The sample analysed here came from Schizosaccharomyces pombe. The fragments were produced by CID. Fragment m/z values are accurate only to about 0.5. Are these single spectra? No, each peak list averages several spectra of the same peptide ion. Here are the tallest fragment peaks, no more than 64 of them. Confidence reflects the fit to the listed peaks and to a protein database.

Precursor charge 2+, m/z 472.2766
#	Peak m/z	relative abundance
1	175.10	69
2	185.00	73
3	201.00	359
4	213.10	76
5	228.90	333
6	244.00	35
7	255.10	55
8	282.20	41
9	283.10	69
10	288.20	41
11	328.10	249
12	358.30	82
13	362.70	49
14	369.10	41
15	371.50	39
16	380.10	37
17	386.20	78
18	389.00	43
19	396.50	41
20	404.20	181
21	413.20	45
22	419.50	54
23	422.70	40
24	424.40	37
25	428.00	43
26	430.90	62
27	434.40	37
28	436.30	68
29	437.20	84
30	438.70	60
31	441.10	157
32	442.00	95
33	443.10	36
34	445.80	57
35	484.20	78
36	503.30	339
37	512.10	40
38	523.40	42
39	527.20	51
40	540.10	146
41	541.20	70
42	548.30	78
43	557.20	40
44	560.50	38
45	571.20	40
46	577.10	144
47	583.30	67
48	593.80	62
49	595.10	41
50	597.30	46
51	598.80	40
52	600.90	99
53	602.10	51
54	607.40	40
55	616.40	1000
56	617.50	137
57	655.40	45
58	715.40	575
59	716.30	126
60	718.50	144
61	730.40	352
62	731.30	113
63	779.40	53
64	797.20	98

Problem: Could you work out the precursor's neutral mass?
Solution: 942.539 Da, i.e. (m/z − 1.00728) × 2.

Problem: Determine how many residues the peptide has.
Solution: The peptide has 8 residues.

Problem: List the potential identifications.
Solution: DLVLVEQK, 99%

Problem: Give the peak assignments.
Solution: 201.00 is a2; 228.90 is b2; 328.10 is b3; 358.30 is y6²⁺; 386.20 is y3-H2O; 404.20 is y3; 441.10 is b4; 503.30 is y4; 540.10 is b5; 541.20 is b5+i; 616.40 is y5; 617.50 is y5+i; 715.40 is y6; 716.30 is y6+i; 779.40 is b7-H2O; 797.20 is b7

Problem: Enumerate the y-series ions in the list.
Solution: y3, y4, y5 and y6.

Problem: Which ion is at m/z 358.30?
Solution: m/z 358.30 is assigned as y6²⁺, that is, the last 6 residues (VLVEQK), charge 2+.